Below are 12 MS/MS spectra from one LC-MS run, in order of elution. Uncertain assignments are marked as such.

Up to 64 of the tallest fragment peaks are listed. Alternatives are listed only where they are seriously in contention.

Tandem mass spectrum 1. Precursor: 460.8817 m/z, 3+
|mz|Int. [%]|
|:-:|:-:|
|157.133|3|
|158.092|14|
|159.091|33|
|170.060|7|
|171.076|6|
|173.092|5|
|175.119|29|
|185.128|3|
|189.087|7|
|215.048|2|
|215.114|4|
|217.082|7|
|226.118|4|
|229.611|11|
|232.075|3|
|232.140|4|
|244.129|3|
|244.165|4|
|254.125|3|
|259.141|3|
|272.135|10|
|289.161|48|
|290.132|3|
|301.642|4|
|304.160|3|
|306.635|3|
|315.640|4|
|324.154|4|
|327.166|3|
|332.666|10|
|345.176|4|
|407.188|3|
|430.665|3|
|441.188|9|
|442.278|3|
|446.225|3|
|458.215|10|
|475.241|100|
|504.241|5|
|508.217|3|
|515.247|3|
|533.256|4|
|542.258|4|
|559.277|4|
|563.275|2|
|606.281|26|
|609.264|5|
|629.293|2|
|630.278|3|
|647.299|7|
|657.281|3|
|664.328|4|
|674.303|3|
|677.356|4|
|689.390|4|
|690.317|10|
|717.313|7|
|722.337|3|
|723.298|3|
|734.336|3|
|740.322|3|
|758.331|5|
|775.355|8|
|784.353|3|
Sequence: TDKTSNQMWGGR (0.99)
Calculated monoisotopic mass: 1379.6252 Da
Explained intensity: 72%
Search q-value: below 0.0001
Organism: Ruegeria pomeroyi
Fragment assignments: 158.092 y1-NH3+ | 159.091 imm. W | 173.092 b3++ | 175.119 y1+ | 189.087 a2+ | 215.114 y2-NH3+ | 217.082 b2+ | 229.611 y4-NH3++ | 232.140 y2+ | 244.129 DK internal | 272.135 y3-NH3+ | 289.161 y3+ | 315.640 b6-NH3++ | 324.154 b6++ | 327.166 b3-H2O+ | 345.176 b3+ | 446.225 b4+ | 458.215 y4-NH3+ | 475.241 y4+ | 515.247 b5-H2O+ | 533.256 b5+ | 606.281 y5+ | 629.293 b6-H2O+ | 630.278 b6-NH3+ | 647.299 b6+ | 717.313 y6-NH3+ | 734.336 y6+ | 758.331 b7-NH3+ | 775.355 b7+

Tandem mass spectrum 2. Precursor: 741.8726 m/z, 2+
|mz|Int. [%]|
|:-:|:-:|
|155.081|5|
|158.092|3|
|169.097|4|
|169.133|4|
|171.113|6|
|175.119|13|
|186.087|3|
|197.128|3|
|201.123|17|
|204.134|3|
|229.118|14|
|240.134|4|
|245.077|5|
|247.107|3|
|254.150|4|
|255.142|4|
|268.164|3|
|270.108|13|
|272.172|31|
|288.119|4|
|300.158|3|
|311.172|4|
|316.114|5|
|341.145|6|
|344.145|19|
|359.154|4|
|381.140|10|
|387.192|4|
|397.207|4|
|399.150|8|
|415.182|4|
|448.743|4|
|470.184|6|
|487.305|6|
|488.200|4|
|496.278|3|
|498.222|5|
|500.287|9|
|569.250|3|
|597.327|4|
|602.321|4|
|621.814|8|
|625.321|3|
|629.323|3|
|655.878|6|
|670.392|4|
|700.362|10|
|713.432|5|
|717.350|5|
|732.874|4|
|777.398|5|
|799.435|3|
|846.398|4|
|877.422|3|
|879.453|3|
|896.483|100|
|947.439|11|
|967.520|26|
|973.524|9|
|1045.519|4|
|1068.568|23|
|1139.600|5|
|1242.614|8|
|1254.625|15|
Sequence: VEDATAPVAEVEPR (0.99)
Calculated monoisotopic mass: 1481.7362 Da
Explained intensity: 72%
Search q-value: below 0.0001
Organism: Ruegeria pomeroyi
Fragment assignments: 158.092 y1-NH3+ | 169.097 AP internal | 169.133 PV-CO internal | 171.113 VA internal | 175.119 y1+ | 197.128 PV internal | 201.123 a2+ | 229.118 b2+ | 245.077 ED internal | 255.142 y2-NH3+ | 268.164 APV internal | 270.108 DAT-H2O internal | 272.172 y2+ | 288.119 DAT internal | 300.158 VAE internal | 316.114 EDA internal | 344.145 b3+ | 359.154 DATA internal | 397.207 PVAE internal | 415.182 b4+ | 448.743 y8++ | 496.278 PVAEV internal | 498.222 b5-H2O+ | 500.287 y4+ | 625.321 PVAEVE internal | 629.323 y5+ | 700.362 y6+ | 732.874 precursor-H2O++ | 799.435 y7+ | 879.453 y8-NH3+ | 896.483 y8+ | 967.520 y9+ | 1068.568 y10+ | 1139.600 y11+ | 1254.625 y12+
Likely co-fragmented peptide: QYGSNHTDC(cam)VITEDDAVAAR/3 at m/z 741.33, with 602.321 y6+ | 717.350 y7+ | 846.398 y8+ | 947.439 y9+

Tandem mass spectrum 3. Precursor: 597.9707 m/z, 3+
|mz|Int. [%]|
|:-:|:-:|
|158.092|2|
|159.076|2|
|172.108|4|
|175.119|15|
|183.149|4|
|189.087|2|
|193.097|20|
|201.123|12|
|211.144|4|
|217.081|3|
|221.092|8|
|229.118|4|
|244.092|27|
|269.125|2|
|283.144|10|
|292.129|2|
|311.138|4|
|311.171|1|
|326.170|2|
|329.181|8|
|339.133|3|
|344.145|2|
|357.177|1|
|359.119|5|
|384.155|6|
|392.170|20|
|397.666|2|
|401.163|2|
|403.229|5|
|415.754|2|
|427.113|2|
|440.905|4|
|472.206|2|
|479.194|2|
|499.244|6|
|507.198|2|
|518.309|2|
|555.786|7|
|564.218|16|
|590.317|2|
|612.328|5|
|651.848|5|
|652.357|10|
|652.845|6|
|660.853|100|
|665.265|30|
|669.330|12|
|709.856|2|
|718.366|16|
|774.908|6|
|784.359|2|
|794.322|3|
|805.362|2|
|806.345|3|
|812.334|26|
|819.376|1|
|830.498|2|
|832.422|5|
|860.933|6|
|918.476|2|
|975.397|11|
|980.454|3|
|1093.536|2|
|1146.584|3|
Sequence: AGDIDPLIGRDHEVER (0.99)
Calculated monoisotopic mass: 1790.8911 Da
Explained intensity: 53%
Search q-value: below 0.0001
Organism: Ruegeria pomeroyi
Fragment assignments: 158.092 y1-NH3+ | 175.119 y1+ | 183.149 PL-CO internal | 201.123 DI-CO internal | 211.144 PL internal | 229.118 DI internal | 244.092 b3+ | 326.170 IDP internal | 329.181 a4+ | 344.145 DID internal | 357.177 b4+ | 403.229 y3+ | 472.206 b5+ | 499.244 y8++ | 555.786 y9++ | 612.328 y10++ | 651.848 y11-H2O++ | 660.853 y11++ | 669.330 y5+ | 709.856 y12-NH3++ | 718.366 y12++ | 774.908 y13++ | 784.359 y6+ | 832.422 y14++ | 860.933 y15++ | 980.454 y8-NH3+ | 1093.536 y9-NH3+
Likely co-fragmented peptide: GYYFTGDGC(cam)R/2 at m/z 598.24, with 221.092 b2+ | 384.155 b3+ | 392.170 y3+ | 507.198 y4+ | 564.218 y5+ | 665.265 y6+ | 812.334 y7+ | 975.397 y8+

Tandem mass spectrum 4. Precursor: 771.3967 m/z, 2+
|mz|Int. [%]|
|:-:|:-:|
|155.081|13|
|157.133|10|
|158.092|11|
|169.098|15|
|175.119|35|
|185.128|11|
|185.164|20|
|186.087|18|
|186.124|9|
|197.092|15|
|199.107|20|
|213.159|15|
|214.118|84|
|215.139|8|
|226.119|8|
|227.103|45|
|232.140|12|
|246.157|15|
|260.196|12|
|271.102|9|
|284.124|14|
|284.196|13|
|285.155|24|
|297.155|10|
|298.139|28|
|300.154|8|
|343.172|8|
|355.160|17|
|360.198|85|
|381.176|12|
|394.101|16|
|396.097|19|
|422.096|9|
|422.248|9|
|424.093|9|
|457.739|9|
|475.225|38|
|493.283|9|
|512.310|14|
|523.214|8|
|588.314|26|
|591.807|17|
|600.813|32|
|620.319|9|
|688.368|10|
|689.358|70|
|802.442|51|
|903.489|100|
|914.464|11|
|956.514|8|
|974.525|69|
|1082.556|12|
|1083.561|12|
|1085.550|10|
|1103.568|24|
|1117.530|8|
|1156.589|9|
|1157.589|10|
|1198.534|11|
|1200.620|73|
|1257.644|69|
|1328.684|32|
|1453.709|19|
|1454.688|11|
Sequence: VNAGPEATLTLDQGR (0.99)
Calculated monoisotopic mass: 1540.7845 Da
Explained intensity: 75%
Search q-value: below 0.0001
Organism: Ruegeria pomeroyi
Fragment assignments: 155.081 GP internal | 158.092 y1-NH3+ | 175.119 y1+ | 186.087 NA internal | 186.124 a2+ | 197.092 b2-NH3+ | 199.107 PE-CO internal | 214.118 b2+ | 215.139 TL internal | 226.119 AGP internal | 227.103 PE internal | 232.140 y2+ | 284.124 GPE internal | 285.155 b3+ | 298.139 PEA internal | 343.172 y3-NH3+ | 355.160 AGPE internal | 360.198 y3+ | 475.225 y4+ | 588.314 y5+ | 591.807 y11-H2O++ | 600.813 y11++ | 620.319 y12-H2O++ | 689.358 y6+ | 802.442 y7+ | 903.489 y8+ | 956.514 y9-H2O+ | 974.525 y9+ | 1085.550 y10-H2O+ | 1103.568 y10+ | 1200.620 y11+ | 1257.644 y12+ | 1328.684 y13+

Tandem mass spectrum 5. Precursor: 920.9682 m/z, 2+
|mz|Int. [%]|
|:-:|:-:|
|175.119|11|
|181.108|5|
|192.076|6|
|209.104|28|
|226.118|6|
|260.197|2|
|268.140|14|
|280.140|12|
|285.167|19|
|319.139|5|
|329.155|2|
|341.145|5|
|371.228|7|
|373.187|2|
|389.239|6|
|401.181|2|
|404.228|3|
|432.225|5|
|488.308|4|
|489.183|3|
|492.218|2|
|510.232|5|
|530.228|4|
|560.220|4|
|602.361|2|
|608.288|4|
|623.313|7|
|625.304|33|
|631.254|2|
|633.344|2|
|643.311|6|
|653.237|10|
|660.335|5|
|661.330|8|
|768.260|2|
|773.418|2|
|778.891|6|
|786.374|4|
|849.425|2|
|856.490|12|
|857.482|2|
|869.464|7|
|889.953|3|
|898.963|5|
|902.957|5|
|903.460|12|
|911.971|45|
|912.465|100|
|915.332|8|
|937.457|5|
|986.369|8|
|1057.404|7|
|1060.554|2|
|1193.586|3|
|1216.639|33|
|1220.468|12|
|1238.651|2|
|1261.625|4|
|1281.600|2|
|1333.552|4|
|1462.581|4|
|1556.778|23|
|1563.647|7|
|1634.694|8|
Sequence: QRPAGDGVVTGWGTINGR (0.60)
Fragment assignments: 175.119 y1+ | 226.118 PAG internal | 268.140 b2-NH3+ | 285.167 b2+ | 329.155 y3-NH3+ | 341.145 PAGD internal | 432.225 b9-NH3++ | 625.304 b6+ | 778.891 y16++ | 911.971 precursor-H2O++ | 912.465 precursor-NH3++ | 1060.554 y10+ | 1216.639 y12+ | 1556.778 y16+
Likely co-fragmented peptide: AHATEIYAAFDGC(cam)C(cam)EK/2 at m/z 921.89, with 209.104 b2+ | 280.140 b3+ | 510.232 b5+ | 623.313 b6+ | 653.237 y5+ | 768.260 y6+ | 786.374 b7+ | 915.332 y7+ | 986.369 y8+ | 1057.404 y9+ | 1220.468 y10+ | 1333.552 y11+ | 1563.647 y13+

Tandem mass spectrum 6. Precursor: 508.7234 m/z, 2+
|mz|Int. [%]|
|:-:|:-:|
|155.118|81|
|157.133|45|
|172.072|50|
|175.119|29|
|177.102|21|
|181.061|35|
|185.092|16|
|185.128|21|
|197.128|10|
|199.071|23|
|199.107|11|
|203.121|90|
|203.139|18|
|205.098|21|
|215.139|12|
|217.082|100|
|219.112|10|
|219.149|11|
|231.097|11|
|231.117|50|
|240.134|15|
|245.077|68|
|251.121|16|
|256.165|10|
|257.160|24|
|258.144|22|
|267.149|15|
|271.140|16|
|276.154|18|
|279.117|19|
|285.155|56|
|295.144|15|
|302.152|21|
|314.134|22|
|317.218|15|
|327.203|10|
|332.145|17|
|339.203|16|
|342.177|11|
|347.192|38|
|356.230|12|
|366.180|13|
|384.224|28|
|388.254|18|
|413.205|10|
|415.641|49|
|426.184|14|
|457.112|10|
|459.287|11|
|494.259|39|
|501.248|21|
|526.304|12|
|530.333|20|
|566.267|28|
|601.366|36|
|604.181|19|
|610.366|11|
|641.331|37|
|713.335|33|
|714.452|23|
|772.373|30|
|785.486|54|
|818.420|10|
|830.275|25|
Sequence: DEMFFAEK (0.99)
Calculated monoisotopic mass: 1015.4321 Da
Explained intensity: 23%
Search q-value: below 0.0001
Organism: Ruegeria pomeroyi
Fragment assignments: 217.082 a2+ | 245.077 b2+ | 258.144 y2-H2O+ | 276.154 y2+ | 347.192 y3+ | 366.180 FFA internal | 426.184 MFF internal | 494.259 y4+ | 641.331 y5+ | 772.373 y6+

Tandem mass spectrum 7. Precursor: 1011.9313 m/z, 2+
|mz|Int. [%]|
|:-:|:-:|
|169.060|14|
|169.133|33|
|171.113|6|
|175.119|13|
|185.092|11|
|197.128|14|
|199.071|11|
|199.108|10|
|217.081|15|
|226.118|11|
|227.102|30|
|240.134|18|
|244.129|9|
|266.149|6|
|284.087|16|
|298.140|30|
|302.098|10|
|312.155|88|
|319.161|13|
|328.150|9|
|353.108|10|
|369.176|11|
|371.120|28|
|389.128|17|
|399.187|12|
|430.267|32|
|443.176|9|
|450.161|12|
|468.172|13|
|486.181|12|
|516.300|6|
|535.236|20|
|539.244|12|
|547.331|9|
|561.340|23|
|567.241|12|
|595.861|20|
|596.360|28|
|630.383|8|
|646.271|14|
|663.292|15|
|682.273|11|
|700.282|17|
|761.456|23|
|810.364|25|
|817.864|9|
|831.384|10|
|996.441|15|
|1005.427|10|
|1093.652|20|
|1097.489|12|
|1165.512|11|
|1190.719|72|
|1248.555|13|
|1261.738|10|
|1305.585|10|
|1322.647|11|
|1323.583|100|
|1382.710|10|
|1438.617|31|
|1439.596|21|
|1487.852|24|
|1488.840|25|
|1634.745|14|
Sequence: EGDSPVDPETWFQTDKDG (0.99)
Calculated monoisotopic mass: 2021.8490 Da
Explained intensity: 46%
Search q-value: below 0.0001
Organism: Ruegeria pomeroyi
Fragment assignments: 169.060 b2-H2O+ | 284.087 b3-H2O+ | 302.098 b3+ | 312.155 PVD internal | 319.161 y3+ | 328.150 PET internal | 371.120 b4-H2O+ | 389.128 b4+ | 399.187 DSPV internal | 443.176 DPET internal | 468.172 b5-H2O+ | 486.181 b5+ | 535.236 y5+ | 567.241 b6-H2O+ | 646.271 y6-NH3+ | 663.292 y6+ | 682.273 b7-H2O+ | 700.282 b7+ | 810.364 y7+ | 817.864 y14++ | 996.441 y8+ | 1097.489 y9+ | 1305.585 y11-H2O+ | 1323.583 y11+ | 1438.617 y12+ | 1634.745 y14+
Likely co-fragmented peptide: GLSEFPEAPPPGLVTVPSVK/2 at m/z 1011.05, with 171.113 b2+ | 430.267 y4+ | 630.383 y6+ | 831.384 b8+ | 1190.719 y12+ | 1487.852 y15+

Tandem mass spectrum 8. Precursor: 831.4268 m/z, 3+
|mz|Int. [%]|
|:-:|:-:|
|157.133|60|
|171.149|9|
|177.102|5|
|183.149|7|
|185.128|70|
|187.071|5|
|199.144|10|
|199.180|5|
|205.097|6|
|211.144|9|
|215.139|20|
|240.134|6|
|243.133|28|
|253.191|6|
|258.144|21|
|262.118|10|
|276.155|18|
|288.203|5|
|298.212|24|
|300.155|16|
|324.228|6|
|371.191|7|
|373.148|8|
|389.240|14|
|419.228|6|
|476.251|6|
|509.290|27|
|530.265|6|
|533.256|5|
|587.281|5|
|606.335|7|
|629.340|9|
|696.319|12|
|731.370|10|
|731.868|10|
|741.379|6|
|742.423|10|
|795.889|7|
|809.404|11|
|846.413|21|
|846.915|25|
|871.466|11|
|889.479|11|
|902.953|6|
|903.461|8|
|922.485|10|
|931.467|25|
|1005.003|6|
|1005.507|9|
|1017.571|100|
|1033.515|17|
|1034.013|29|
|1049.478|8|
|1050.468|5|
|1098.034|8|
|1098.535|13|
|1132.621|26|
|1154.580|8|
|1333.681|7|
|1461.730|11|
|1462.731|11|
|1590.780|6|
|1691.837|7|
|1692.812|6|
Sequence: AILEGFGLTEGANSDPREFVIEK (0.99)
Calculated monoisotopic mass: 2491.2595 Da
Explained intensity: 77%
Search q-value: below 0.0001
Organism: Ruegeria pomeroyi
Fragment assignments: 157.133 a2+ | 177.102 GF-CO internal | 185.128 b2+ | 187.071 EG internal | 205.097 GF internal | 215.139 LT internal | 243.133 LE internal | 258.144 y2-H2O+ | 262.118 GFG internal | 276.155 y2+ | 298.212 b3+ | 300.155 LEG internal | 389.240 y3+ | 419.228 FGLT internal | 509.290 y8++ | 629.340 PREFV internal | 731.370 y13++ | 731.868 y13++ 13C | 742.423 PREFVI internal | 795.889 y14++ | 846.413 y15++ | 846.915 y15++ 13C | 902.953 y16++ | 903.461 y16++ 13C | 931.467 y17++ | 1005.003 y18++ | 1005.507 y18++ 13C | 1017.571 y8+ | 1033.515 y19++ | 1034.013 y19++ 13C | 1098.034 y20++ | 1098.535 y20++ 13C | 1154.580 y21++ | 1333.681 y11+ | 1461.730 y13+ | 1462.731 y13+ 13C | 1590.780 y14+ | 1691.837 y15+

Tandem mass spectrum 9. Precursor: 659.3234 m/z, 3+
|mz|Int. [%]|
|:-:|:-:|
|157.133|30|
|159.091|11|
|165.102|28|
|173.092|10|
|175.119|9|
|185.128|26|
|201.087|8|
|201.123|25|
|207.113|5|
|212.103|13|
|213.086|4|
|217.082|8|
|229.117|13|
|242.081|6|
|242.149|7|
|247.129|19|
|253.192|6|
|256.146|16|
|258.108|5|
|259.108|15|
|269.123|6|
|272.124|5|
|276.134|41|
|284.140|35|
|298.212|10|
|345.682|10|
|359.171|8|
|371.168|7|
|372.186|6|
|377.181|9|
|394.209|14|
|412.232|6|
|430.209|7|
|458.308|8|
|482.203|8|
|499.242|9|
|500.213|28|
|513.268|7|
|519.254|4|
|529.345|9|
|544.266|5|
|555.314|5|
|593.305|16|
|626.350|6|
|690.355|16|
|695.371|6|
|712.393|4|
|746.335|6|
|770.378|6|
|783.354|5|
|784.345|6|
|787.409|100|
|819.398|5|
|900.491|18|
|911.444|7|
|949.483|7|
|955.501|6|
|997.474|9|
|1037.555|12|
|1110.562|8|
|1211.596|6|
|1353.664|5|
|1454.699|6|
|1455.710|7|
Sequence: FQTAASNVKPWPWTDLD (0.90)
Calculated monoisotopic mass: 1974.9476 Da
Explained intensity: 18%
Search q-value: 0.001
Organism: Ruegeria pomeroyi
Fragment assignments: 159.091 imm. W | 229.117 y2-H2O+ | 247.129 y2+ | 259.108 b2-NH3+ | 276.134 b2+ | 359.171 b3-H2O+ | 377.181 b3+ | 430.209 b4-H2O+ | 519.254 b5+ | 746.335 y6+ | 819.398 b8+
Likely co-fragmented peptide: ALLAEAGLPNGFETTLHLPPPSYAR/4 at m/z 659.60, with 175.119 y1+ | 185.128 b2+ | 298.212 b3+ | 593.305 y5+ | 626.350 b7+ | 690.355 y6+ | 787.409 y7+ | 900.491 y8+ | 1037.555 y9+

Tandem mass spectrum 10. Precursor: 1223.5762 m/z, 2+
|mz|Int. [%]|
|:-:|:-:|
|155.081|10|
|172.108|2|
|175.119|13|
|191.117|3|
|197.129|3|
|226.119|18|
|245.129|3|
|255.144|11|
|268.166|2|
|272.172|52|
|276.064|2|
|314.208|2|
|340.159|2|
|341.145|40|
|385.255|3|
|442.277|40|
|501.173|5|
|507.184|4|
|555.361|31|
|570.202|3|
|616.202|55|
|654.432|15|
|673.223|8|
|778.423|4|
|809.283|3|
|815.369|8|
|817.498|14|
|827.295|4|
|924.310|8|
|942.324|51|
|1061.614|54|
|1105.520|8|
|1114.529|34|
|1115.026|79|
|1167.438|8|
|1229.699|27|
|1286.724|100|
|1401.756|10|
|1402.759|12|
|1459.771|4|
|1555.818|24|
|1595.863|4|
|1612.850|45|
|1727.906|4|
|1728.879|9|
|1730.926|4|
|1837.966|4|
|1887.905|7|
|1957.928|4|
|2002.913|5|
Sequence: FAPGADC(cam)DGPGDGPAPFYVLGLPR (0.99)
Calculated monoisotopic mass: 2445.1423 Da
Explained intensity: 84%
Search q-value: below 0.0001
Organism: Ruegeria pomeroyi
Fragment assignments: 155.081 PG internal | 175.119 y1+ | 191.117 a2+ | 226.119 APG internal | 245.129 PF internal | 255.144 y2-NH3+ | 268.166 GLP internal | 272.172 y2+ | 276.064 DC(cam) internal | 341.145 PGAD internal | 385.255 y3+ | 442.277 y4+ | 501.173 PGADC(cam) internal | 555.361 y5+ | 616.202 PGADC(cam)D internal | 654.432 y6+ | 778.423 y15++ | 817.498 y7+ | 1061.614 y9+ | 1105.520 y22-H2O++ | 1114.529 y22++ | 1115.026 y22++ 13C | 1229.699 y11+ | 1286.724 y12+ | 1401.756 y13+ | 1402.759 y13+ 13C | 1555.818 y15+ | 1612.850 y16+ | 1887.905 y18+ | 2002.913 y19+

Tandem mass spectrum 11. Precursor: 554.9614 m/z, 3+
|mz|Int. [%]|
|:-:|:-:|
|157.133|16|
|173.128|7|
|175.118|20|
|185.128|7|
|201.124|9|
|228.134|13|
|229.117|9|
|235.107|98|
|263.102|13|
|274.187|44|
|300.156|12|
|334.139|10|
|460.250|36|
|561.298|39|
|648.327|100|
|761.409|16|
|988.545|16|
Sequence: DFADLLGGLLSTGEVR (0.99)
Calculated monoisotopic mass: 1661.8625 Da
Explained intensity: 95%
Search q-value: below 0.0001
Organism: Ruegeria pomeroyi
Fragment assignments: 173.128 LS-CO internal | 175.118 y1+ | 201.124 LS internal | 228.134 LGG internal | 229.117 DL internal | 235.107 a2+ | 263.102 b2+ | 274.187 y2+ | 300.156 ADL internal | 334.139 b3+ | 460.250 y4+ | 561.298 y5+ | 648.327 y6+ | 761.409 y7+ | 988.545 y10+

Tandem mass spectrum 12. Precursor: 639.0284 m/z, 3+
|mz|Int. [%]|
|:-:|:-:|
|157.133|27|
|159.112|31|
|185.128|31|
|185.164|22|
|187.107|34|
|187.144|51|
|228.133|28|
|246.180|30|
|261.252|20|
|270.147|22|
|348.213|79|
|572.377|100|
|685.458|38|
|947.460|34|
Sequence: SVTINATVDESLIGGLVVK (0.60)
Fragment assignments: 159.112 a2+ | 187.107 b2+ | 228.133 IN internal | 246.180 y2+ | 270.147 b3-H2O+ | 572.377 y6+ | 685.458 y7+

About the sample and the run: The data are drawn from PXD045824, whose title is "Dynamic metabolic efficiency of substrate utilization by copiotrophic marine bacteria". Species listed for the study: Alteromonas macleodii and Ruegeria pomeroyi DSS-3. Two copiotrophic marine bacteria, Ruegeria pomeroyi DSS-3 and Alteromonas macleodii MIT1002, were grown in batch culture on glucose, acetate, or both at equal carbon equivalents. Growth, uptake, respiration and gene and protein expression were followed through the growth cycle to understand determinants of bacterial growth and carbon use efficiency. Proteomes of biological triplicates were measured by label-free LC-MS/MS. Protein cleavage by trypsin. Run on Orbitrap Fusion.